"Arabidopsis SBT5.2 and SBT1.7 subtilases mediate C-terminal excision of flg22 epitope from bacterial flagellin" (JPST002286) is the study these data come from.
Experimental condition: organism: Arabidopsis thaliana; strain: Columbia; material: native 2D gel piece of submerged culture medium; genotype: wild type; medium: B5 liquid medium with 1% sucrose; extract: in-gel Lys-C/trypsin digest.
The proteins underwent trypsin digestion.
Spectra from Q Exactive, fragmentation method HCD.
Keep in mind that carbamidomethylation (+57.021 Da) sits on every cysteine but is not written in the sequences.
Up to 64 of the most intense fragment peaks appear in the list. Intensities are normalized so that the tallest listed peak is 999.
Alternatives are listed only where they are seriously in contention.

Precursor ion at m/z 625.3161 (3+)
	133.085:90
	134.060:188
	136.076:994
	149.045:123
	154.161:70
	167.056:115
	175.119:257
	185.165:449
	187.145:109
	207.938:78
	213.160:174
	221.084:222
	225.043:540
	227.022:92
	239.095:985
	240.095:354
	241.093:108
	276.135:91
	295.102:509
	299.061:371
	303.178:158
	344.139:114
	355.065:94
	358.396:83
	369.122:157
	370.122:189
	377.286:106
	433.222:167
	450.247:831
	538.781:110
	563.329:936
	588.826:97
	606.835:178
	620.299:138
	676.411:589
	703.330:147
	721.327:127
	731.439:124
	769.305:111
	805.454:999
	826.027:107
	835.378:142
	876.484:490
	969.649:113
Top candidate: IVEDYTNYAELLFQR, confident
PTMs: none
Precursor mass error: +0.4 ppm
Backbone bonds with an ion: 11 of 14
Fragment matches:
immonium Y: 136.076
y1: 175.119
a2: 185.165
b2: 213.160
internal FQ: 276.135
y2: 303.178
y3-NH3: 433.222
y3: 450.247
y4: 563.329
b5: 620.299
y5: 676.411
b6-H2O: 703.330
b6: 721.327
y6: 805.454
b7: 835.378
y7: 876.484